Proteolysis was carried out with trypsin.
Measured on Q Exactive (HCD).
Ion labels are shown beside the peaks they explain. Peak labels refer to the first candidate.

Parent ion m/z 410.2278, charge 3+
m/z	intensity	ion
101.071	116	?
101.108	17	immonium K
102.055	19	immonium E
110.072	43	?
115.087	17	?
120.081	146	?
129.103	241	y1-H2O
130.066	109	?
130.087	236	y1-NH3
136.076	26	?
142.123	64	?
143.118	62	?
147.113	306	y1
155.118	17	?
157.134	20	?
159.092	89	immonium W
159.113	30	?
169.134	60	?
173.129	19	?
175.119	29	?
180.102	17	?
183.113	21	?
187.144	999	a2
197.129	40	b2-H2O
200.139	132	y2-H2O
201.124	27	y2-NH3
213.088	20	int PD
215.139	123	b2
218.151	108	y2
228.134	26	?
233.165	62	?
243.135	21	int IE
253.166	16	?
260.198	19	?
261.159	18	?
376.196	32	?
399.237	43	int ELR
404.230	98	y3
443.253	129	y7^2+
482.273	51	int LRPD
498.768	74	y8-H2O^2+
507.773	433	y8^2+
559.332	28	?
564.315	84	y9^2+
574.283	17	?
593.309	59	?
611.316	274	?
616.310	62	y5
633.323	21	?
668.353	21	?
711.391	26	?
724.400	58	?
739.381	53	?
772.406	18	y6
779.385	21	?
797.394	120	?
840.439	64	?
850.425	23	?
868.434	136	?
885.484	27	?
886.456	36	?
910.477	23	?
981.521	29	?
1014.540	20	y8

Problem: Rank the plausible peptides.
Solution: TIELRPDWAK (0.99)